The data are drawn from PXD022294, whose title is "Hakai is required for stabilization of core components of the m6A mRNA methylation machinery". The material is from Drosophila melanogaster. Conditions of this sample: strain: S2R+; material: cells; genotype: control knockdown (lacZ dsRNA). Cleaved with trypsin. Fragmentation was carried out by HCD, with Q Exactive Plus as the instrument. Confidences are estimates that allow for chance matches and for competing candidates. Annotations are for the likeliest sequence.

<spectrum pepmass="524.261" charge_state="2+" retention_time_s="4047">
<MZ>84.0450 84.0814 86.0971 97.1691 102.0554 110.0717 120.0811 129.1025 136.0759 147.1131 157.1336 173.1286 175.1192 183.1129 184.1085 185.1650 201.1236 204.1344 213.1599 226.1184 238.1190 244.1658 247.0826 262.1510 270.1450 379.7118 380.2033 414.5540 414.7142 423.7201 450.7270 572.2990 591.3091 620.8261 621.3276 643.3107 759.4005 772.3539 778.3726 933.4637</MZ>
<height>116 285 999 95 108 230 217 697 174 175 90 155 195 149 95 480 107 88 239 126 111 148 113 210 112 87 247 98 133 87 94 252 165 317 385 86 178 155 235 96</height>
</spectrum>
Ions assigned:
immonium E-H2O: 84.0450
immonium K-NH3: 84.0814
immonium E: 102.0554
immonium F: 120.0811
y1-H2O+: 129.1025
immonium Y: 136.0759
y1+: 147.1131
y2+: 204.1344
y7++: 450.7270
y5+: 643.3107
y6+: 772.3539
Peptide matches:
1. FKEFYEGK, probability 90%
Mods: none
Elemental formula: C51H70N10O14
Theoretical neutral mass: 1046.5073 Da
Intensity explained: 27%
Bond coverage: 5 of 7
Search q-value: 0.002
Protein match: Protein tudor (tud, P25823)
Organism: Drosophila melanogaster
Measured neutral mass: 1046.507 Da
Residues the ladder does not order: F4-E6